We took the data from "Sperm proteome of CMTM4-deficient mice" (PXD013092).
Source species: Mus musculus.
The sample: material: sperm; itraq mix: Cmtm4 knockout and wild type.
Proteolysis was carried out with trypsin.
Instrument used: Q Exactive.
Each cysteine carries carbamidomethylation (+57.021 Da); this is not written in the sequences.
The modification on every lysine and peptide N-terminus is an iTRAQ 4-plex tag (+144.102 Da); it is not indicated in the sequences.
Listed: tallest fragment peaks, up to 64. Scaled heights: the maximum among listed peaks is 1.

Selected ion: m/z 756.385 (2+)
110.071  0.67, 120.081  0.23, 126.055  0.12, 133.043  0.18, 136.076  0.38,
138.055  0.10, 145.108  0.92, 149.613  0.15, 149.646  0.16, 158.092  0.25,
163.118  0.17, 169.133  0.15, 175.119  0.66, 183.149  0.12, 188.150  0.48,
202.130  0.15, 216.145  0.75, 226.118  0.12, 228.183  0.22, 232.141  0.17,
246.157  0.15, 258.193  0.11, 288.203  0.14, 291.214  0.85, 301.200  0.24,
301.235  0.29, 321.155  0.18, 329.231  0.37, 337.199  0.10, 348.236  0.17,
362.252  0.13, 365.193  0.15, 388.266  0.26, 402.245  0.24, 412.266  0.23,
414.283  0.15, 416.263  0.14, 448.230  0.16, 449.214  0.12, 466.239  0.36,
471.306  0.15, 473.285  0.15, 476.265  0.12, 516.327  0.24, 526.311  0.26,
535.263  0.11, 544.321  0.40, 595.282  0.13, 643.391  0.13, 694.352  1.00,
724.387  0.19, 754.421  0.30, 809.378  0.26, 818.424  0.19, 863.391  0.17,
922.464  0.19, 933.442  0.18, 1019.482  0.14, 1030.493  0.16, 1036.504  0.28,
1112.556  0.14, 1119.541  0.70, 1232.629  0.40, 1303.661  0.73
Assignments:
175.12  y(1)
466.24  y(3)
595.28  y(4)
694.35  y(5)
809.38  y(6)
922.46  y(7)
1036.50  y(8)
216.15  b(1)
329.23  b(2)
476.27  b(3)
818.42  b(6)
158.09  y(1)-NH3
321.16  y(2)-NH3
448.23  y(3)-H2O
449.21  y(3)-NH3
1019.48  y(8)-NH3
1119.54  y(9)-CH4SO
1232.63  y(10)-CH4SO
412.27  b(3)-CH4SO
526.31  b(4)-CH4SO
754.42  b(6)-CH4SO
188.15  a(1)
301.24  a(2)
724.39  p-CH4SO^2+
136.08  Y immonium
145.11  whole tag
Peptide call: AIM(+15.99)NLDVEQYR, firm, 99%
Intensity explained: 53%; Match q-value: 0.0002; Protein match: Glycerol-3-phosphate dehydrogenase, mitochondrial (Gpd2, Q64521); Position in protein: 125-135; Species: Mus musculus; Neutral mass: 1510.755 Da; Order taken from the database: Q9-Y10